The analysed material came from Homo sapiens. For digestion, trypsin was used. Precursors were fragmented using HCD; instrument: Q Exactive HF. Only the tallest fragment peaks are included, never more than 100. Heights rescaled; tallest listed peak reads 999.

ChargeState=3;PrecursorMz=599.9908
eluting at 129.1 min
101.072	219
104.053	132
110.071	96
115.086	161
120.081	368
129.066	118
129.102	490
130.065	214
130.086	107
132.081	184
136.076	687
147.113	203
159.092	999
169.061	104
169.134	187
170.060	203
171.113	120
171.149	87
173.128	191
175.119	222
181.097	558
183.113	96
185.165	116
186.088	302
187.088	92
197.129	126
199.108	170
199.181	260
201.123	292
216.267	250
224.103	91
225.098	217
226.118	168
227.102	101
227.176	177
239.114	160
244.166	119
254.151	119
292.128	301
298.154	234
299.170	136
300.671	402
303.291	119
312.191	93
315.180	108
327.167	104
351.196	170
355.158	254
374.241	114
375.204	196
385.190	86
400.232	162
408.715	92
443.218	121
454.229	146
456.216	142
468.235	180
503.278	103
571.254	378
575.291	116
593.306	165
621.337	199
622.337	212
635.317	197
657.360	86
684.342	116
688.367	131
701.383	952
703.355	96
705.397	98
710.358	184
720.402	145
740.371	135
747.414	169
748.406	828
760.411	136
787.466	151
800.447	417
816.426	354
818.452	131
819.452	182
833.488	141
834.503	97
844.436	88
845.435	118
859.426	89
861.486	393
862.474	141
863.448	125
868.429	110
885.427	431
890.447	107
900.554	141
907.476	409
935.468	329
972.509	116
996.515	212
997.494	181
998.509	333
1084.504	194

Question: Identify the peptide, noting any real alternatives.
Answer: WKPVGMADLVTPEQVK
Reliability: very high

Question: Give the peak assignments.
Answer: 147.113 y1 | 374.241 y3 | 503.278 y4 | 300.671 y5²⁺ | 701.383 y6 | 351.196 y6²⁺ | 800.447 y7 | 315.180 b2 | 885.427 b8 | 443.218 b8²⁺ | 998.509 b9 | 129.102 y1-H2O | 130.086 y1-NH3 | 635.317 y12-H2O²⁺ | 298.154 b2-NH3 | 254.151 int(PVG) | 355.158 int(PEQ) | 385.190 int(PVGM) | 454.229 int(PEQV) | 571.254 int(PVGMAD) | 101.072 imm Q | 104.053 imm M | 159.092 imm W

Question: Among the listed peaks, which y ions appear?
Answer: y1, y3, y4, y5, y6 and y7.